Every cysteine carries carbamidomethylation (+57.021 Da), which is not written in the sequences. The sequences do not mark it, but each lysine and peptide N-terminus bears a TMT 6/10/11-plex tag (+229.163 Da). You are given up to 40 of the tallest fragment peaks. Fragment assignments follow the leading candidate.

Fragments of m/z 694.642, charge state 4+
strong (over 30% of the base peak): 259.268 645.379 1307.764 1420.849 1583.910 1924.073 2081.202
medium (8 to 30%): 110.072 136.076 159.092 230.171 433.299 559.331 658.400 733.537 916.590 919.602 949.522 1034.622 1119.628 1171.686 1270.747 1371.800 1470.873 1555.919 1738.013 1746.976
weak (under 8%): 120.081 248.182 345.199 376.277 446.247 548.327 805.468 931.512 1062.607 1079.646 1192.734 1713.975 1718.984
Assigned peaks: 376.277 -> y(1) +K | 733.537 -> y(2) +K | 919.602 -> y(4) +AD | 1034.622 -> y(5) +D | 1171.686 -> y(6) +H | 1270.747 -> y(7) +V | 1371.800 -> y(8) +T | 1470.873 -> y(9) +V | 1713.975 -> y(11) +GW | 446.247 -> b(2) +TD | 559.331 -> b(3) +I | 658.400 -> b(4) +V | 805.468 -> b(5) +F | 949.522 -> b(7) +SG | 1062.607 -> b(8) +L | 1119.628 -> b(9) +G | 931.512 -> b(7)-H2O | 110.072 -> immonium H | 120.081 -> immonium F | 159.092 -> immonium W | 230.171 -> cleaved tag
Peptide candidates:
1. TDIVFSGLGWVTVHDADKK 90%
Modifications: only the fixed ones
Elemental formula: C119[13C]12H206N27[15N]3O35
Theoretical neutral mass: 2774.5576 Da
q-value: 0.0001
Protein: Uncharacterized protein YqeH (yqeH, P54453)
Protein positions: 330-348
Organism: Bacillus subtilis
Observed mass: 2774.539 Da
Order taken from the database: T1-D2, S6-G7, A16-D17

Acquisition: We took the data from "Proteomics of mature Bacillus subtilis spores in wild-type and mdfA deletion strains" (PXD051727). The sample comes from Bacillus subtilis PY79. Experimental condition: strain: PY79; material: mature spores; extract: high pH reversed-phase peptide fraction; fraction: 6. Digestion protease: trypsin. The data come from Orbitrap Fusion.